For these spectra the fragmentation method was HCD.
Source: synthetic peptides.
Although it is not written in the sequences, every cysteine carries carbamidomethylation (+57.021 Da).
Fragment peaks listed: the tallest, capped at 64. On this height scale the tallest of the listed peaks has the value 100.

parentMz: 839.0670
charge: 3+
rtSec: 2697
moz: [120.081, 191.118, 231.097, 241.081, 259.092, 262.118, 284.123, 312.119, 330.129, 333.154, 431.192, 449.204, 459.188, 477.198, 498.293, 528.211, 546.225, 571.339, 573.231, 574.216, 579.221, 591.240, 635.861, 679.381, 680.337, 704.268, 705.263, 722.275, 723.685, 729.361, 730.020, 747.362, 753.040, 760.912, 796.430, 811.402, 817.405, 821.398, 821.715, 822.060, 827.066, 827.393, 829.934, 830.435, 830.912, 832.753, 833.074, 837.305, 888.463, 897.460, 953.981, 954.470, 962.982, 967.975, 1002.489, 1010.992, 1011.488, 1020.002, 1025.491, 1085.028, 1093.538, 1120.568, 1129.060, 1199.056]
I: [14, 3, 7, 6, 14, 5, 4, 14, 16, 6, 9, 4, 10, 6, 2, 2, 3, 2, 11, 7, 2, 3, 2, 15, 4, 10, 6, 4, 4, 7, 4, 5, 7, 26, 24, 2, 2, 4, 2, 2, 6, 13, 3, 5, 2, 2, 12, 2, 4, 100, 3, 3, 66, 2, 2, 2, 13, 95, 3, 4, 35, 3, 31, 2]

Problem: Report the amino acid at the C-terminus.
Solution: Residue: arginine (R).

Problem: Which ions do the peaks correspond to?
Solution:
ion	m/z
y10++	571.34
y11++	635.86
y12++	679.38
y13++	760.91
y14++	796.43
y16++	897.46
y17++	962.98
y18++	1020.00
y19++	1093.54
y19+++	729.36
y20++	1129.06
y20+++	753.04
b2	259.09
b3	330.13
b4	477.20
b5	591.24
b6	722.28
b7	837.31
y16-H2O++	888.46
y17-H2O++	953.98
y17-NH3++	954.47
y18-H2O++	1010.99
y18-NH3++	1011.49
y19-NH3++	1085.03
b2-H2O	241.08
b3-H2O	312.12
b4-H2O	459.19
b5-H2O	573.23
b5-NH3	574.22
b6-H2O	704.27
a2	231.10
a4	449.20
int. FN	262.12
int. AFN	333.15
imm(F)	120.08

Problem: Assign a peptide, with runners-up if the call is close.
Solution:
  EEAFNMDSAYSEQAAVLLQRSR (high, 99%)